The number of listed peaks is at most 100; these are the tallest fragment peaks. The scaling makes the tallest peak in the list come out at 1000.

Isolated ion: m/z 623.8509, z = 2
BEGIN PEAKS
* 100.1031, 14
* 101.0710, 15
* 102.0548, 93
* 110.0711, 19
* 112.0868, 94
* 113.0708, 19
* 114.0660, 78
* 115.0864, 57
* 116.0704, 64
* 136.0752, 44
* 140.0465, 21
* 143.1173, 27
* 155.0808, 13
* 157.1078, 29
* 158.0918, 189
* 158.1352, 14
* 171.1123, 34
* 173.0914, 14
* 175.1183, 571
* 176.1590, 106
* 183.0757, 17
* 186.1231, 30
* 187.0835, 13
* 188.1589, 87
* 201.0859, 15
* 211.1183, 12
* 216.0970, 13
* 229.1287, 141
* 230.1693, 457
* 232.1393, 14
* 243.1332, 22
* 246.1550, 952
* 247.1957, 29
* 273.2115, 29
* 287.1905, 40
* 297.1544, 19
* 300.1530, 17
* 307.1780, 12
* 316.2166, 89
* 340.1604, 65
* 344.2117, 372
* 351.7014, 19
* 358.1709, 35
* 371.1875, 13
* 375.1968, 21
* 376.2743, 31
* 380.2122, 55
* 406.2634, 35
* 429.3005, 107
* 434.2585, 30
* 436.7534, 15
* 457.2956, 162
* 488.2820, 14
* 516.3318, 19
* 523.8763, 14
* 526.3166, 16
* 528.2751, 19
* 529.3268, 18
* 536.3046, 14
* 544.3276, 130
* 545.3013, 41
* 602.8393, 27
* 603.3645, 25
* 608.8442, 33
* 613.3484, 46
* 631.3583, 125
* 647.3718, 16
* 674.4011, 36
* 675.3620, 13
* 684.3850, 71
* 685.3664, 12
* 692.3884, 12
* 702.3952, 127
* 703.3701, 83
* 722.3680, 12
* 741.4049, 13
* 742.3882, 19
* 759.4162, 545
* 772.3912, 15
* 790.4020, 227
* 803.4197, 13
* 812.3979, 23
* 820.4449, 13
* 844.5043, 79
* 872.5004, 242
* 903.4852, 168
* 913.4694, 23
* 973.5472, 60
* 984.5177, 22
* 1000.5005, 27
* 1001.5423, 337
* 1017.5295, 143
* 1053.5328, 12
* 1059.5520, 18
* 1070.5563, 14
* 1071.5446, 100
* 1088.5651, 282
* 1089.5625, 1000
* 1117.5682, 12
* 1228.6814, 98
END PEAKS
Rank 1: [TMT6plex]-NLSSAGLEAR (99%)
Elemental formula: C49[13C]4H92N15[15N]O18; Calculated monoisotopic mass: 1245.6880 Da; Bonds covered: 9 of 9; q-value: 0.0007; Organism: Nematostella vectensis; Neutral mass: 1245.687 Da; Stretches of unproven order: none
Peak annotations:
mz,ion
102.0548,immonium E
112.0868,immonium R-NH3
143.1173,GL-CO internal
157.1078,y_1-H2O
158.0918,y_1-NH3
171.1123,GL internal
173.0914,EA-CO internal
175.1183,y_1
183.0757,EA-H2O internal
201.0859,EA internal
216.0970,SAG internal
229.1287,y_2-NH3
230.1693,tag ion
243.1332,LE internal
246.1550,y_2
300.1530,GLE internal
316.2166,a_1
344.2117,b_1
358.1709,y_3-NH3
375.1968,y_3
429.3005,a_2
457.2956,b_2
488.2820,y_4
516.3318,a_3
526.3166,b_3-H2O
528.2751,y_5-NH3
544.3276,b_3
545.3013,y_5
603.3645,a_4
613.3484,b_4-H2O
631.3583,b_4
674.4011,a_5
684.3850,b_5-H2O
685.3664,b_5-NH3
702.3952,b_5
703.3701,y_7
741.4049,b_6-H2O
742.3882,b_6-NH3
759.4162,b_6
772.3912,y_8-H2O
790.4020,y_8
844.5043,a_7
872.5004,b_7
903.4852,y_9
973.5472,a_8
984.5177,b_8-NH3
1001.5423,b_8

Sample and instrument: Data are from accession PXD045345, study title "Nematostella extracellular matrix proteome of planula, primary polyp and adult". The sample is from Nematostella vectensis. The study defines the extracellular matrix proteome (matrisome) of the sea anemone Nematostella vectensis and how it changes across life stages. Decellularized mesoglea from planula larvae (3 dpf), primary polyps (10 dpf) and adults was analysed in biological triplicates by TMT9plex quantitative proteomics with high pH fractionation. The sample: material: decellularized mesoglea (extracellular matrix). Proteins were proteolysed with trypsin. The spectra were recorded on Q Exactive.